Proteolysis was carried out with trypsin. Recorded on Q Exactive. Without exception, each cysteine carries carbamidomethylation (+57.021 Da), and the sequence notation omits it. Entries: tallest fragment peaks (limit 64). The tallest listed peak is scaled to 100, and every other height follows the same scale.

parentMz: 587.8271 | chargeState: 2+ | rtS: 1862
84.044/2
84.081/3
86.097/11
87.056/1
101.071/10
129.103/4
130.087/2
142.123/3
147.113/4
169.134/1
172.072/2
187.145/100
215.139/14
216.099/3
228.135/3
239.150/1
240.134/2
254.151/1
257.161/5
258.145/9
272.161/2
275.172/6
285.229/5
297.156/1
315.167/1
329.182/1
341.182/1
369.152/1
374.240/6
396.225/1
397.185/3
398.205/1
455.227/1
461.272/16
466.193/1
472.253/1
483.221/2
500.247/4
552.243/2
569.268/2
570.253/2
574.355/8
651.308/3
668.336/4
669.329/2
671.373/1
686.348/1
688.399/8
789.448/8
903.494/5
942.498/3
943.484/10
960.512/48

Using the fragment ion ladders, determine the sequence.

A neutral mass of 1173.640 Da follows from the precursor at m/z 587.8271 with charge 2+.

y ions, from the C-terminus, starting at water plus a proton (19.018):
y1 147.113: +128.095 = K
y2 275.172: +128.059 = Q
y3 374.240: +99.068 = V
y4 461.272: +87.032 = S
y5 574.355: +113.083 = L/I
y6 688.399: +114.044 = N
y7 789.448: +101.049 = T
y8 903.494: +114.046 = N
y9 960.512: +57.018 = G
MH+ minus the last y ion: 214.13 = a gap that fits L/I + T (order open)

b-ion ladder, read starting at the N-terminus, from a single proton (1.007):
b2 215.139: +214.132 = a gap that fits L/I + T (order open)
b3 272.161: +57.022 = G

So far the sequence reads [214.132]GNTNLSVQK, with masses in place of the unread parts. Leu and Ile weigh the same, so both are written L.

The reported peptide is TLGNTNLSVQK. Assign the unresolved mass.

214.132 = TL (calculated 214.132)
The peptide's calculated mass is 1173.635 Da.

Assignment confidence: near certain
Peaks accounted for: 84.044 imm. Q-NH3, 84.081 imm. K-NH3, 86.097 imm. L/I, 87.056 imm. N, 101.071 imm. Q, 129.103 y1-H2O+, 130.087 y1-NH3+, 147.113 y1+, 172.072 internal GN, 187.145 a2+, 215.139 b2+, 216.099 internal NT, 228.135 internal NL, 254.151 b3-H2O+, 257.161 y2-H2O+, 258.145 y2-NH3+, 272.161 b3+, 275.172 y2+, 297.156 internal NLS-H2O, 315.167 internal NLS, 329.182 internal TNL, 374.240 y3+, 461.272 y4+, 574.355 y5+, 671.373 y6-NH3+, 688.399 y6+, 789.448 y7+, 903.494 y8+, 942.498 y9-H2O+, 943.484 y9-NH3+, 960.512 y9+